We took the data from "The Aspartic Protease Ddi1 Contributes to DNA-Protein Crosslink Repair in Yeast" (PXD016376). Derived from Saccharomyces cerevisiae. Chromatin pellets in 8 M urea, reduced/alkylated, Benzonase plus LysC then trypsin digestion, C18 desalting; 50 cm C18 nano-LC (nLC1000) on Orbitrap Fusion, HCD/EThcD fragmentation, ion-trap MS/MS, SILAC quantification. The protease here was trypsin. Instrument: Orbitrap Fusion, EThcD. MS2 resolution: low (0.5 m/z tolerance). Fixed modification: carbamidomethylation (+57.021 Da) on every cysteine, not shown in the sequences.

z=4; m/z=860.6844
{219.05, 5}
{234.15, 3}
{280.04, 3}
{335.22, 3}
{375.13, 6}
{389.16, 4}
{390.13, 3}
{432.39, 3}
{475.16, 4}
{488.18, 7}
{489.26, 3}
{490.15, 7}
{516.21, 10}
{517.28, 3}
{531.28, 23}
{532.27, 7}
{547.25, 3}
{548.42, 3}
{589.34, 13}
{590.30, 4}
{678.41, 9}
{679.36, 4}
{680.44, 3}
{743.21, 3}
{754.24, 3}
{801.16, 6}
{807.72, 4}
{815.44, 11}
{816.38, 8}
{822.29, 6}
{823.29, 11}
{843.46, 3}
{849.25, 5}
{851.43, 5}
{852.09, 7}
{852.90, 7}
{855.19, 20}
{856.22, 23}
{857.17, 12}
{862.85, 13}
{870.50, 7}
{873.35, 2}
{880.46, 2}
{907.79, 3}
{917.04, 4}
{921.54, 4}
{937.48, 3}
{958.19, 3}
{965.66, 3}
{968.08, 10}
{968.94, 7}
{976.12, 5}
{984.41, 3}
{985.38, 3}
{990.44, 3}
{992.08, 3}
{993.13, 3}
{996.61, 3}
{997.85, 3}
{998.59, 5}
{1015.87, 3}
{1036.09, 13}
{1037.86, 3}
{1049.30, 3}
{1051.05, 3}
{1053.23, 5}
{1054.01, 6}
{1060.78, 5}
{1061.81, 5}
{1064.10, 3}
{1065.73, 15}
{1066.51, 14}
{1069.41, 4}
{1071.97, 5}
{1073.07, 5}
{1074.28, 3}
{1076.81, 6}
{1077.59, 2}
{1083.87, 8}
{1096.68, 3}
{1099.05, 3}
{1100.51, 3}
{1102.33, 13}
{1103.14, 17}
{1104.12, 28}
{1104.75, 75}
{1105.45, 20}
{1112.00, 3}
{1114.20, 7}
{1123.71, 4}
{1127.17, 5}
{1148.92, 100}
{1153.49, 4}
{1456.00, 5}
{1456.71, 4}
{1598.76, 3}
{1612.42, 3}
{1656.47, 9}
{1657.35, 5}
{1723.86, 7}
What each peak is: 856.22 = precursor-H2O^4+, 531.28 = z5, 1036.09 = b27^3+, 589.34 = c5, 823.29 = y7, 815.44 = c7, 968.08 = z16^2+, 678.41 = z6, 921.54 = z8, 937.48 = y8, 1100.51 = y9, 335.22 = y3, 234.15 = y2
Assignment: DNQDVLIHPSTVLGHDAEWVIYNEFVLTSK
Estimated probability: 0.99
Alternative assignments: -
Formula: C156H235N39O49
Precursor error: -0.3 ppm
Explained intensity: 16%
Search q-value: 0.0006
Organism: Saccharomyces cerevisiae
Stretches of unproven order: D1-V5, H8-G14, H15-I21, V26-L27, S29-K30